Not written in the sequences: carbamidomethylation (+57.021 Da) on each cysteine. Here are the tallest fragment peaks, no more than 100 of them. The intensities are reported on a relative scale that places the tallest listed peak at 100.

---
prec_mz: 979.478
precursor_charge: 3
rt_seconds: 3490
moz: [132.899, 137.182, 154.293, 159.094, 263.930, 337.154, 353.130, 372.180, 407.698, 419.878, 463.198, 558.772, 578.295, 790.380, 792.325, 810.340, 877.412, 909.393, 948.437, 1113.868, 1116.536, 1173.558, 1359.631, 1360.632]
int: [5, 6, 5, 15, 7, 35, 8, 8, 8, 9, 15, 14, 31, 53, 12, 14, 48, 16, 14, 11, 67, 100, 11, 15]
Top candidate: [Gln->pyro-Glu]-QPQSGEEAVALLEELWGPAASPDGSSATR [probable]
Formula: C126H194N34O47
Calculated monoisotopic mass: 2935.3836 Da
Matched intensity: 89%
Backbone bonds with an ion: 10 of 28
Protein: Zinc finger protein 444 (ZNF444, Q8N0Y2)
Peak labels: 578.30 (y6) | 790.38 (y8) | 877.41 (y9) | 948.44 (y10) | 1116.54 (y12) | 558.77 (y12²⁺) | 1173.56 (y13) | 1359.63 (y14) | 337.15 (b3) | 810.34 (b8) | 909.39 (b9) | 463.20 (b5-H2O) | 792.33 (b8-H2O) | 372.18 (internal LEE) | 159.09 (immonium W) | 1360.63 (y14 iso1)

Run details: The sample was prepared from Homo sapiens. The sample was digested using trypsin. Fragmentation: HCD.